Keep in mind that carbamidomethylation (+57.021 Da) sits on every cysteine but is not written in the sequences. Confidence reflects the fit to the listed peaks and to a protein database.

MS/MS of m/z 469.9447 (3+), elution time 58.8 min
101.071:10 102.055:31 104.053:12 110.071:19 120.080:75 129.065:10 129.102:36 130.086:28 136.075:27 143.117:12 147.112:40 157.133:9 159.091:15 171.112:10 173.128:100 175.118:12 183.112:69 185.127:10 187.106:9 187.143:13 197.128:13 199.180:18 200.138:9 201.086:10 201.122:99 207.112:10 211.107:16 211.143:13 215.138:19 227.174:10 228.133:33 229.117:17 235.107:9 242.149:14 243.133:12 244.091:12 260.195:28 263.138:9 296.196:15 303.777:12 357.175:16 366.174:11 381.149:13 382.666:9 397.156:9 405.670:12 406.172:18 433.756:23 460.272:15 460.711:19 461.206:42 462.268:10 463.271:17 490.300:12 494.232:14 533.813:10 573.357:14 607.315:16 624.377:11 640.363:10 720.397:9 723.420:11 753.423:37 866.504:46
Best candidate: EVLSLLENHLLK (0.99)
Formula: C64H110N16O19 | Calculated mass: 1406.8133 Da | Mass error: -0.7 ppm | Explained intensity: 38% | Backbone bonds with an ion: 9 of 11 | Source protein: 14-3-3-like protein 2 (LOC116301142, A0A6P8IGQ7) | Termini: one end was not made by the enzyme
Fragment annotation:
m/z 102.055: a1
m/z 110.071: Imm-H
m/z 129.102: y1-18
m/z 130.086: y1-17
m/z 147.112: y1
m/z 187.143: y3^2
m/z 201.122: a2
m/z 211.107: b2-18
m/z 229.117: b2
m/z 260.195: y2
m/z 357.175: internal LEN
m/z 381.149: internal ENH
m/z 433.756: y7^2
m/z 490.300: y8^2
m/z 494.232: internal LENH
m/z 533.813: y9^2
m/z 624.377: y5
m/z 753.423: y6
m/z 866.504: y7

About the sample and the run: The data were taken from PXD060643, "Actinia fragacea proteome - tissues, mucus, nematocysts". The sample originates from Actinia fragacea. The sample: extract: SDT buffer protein extract, trypsin digest. Digestion protease: trypsin. The measurements used Q Exactive HF as the mass spectrometer and HCD for fragmentation.